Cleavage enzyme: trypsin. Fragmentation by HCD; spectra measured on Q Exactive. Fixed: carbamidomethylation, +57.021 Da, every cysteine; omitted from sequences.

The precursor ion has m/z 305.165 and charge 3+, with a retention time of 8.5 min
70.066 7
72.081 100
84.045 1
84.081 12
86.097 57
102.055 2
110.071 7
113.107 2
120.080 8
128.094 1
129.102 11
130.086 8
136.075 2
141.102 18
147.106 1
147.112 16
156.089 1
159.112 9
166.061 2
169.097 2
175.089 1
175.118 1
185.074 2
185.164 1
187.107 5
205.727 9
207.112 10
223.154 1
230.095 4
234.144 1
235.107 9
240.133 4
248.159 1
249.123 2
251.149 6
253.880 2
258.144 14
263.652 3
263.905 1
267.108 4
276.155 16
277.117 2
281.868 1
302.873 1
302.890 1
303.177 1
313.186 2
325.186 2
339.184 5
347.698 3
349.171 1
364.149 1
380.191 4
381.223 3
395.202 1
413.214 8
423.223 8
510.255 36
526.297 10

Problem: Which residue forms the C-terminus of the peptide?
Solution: It is lysine (K).

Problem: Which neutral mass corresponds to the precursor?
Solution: 912.473 Da, from (m/z − 1.00728) × 3.

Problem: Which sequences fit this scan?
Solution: KKM[+15.9949]SFEK
Probability correct: 90%
Other possibilities: EKEIHEK picked at isotope +1, probability 5%

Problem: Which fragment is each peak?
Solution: 84.045 (E-H2O immonium), 84.081 (K-NH3 immonium), 102.055 (E immonium), 120.080 (F immonium), 129.102 (b2^2), 130.086 (y1-NH3), 147.112 (y1), 258.144 (y2-H2O), 276.155 (y2), 364.149 (internal SFE), 423.223 (y3), 510.255 (y4)

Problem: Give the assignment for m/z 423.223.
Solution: Ion: y3. m/z: 423.223. Corresponds to the last 3 residues (FEK), charge 1+.

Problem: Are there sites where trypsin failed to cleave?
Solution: Missed cleavage count: 2; located after K1 and K2.

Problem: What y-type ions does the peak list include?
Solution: y1, y2, y3 and y4.